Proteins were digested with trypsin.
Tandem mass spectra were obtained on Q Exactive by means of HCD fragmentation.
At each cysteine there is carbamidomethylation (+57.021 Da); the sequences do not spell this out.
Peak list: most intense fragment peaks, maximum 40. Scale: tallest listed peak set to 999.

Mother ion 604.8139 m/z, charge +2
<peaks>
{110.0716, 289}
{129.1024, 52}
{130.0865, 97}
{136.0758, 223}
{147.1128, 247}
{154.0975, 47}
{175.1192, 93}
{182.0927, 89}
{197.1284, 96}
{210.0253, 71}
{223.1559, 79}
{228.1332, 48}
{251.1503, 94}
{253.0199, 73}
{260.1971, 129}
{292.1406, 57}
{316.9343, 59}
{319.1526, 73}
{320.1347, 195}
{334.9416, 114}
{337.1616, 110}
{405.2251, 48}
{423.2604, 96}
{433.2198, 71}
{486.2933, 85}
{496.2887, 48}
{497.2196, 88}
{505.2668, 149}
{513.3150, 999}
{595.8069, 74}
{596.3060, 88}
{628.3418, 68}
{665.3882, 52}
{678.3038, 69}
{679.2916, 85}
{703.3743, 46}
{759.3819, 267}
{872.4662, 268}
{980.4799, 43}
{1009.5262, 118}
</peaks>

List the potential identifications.
- QAHLMDPQLR | near certain

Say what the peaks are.
Imm-H (110.0716), y1+ (175.1192), b2-H2O+ (182.0927), internal-HL-CO (223.1559), internal-HL (251.1503), b3-H2O+ (319.1526), b3-NH3+ (320.1347), b3+ (337.1616), b4-NH3+ (433.2198), y4-NH3+ (496.2887), internal-HLMD (497.2196), y8++ (505.2668), y4+ (513.3150), precursor-H2O++ (595.8069), precursor-NH3++ (596.3060), y5+ (628.3418), b6-H2O+ (678.3038), b6-NH3+ (679.2916), y6+ (759.3819), y7+ (872.4662), y8+ (1009.5262)

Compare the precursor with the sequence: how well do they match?
That is an error of +0.1 ppm, since the calculated m/z is 604.8139.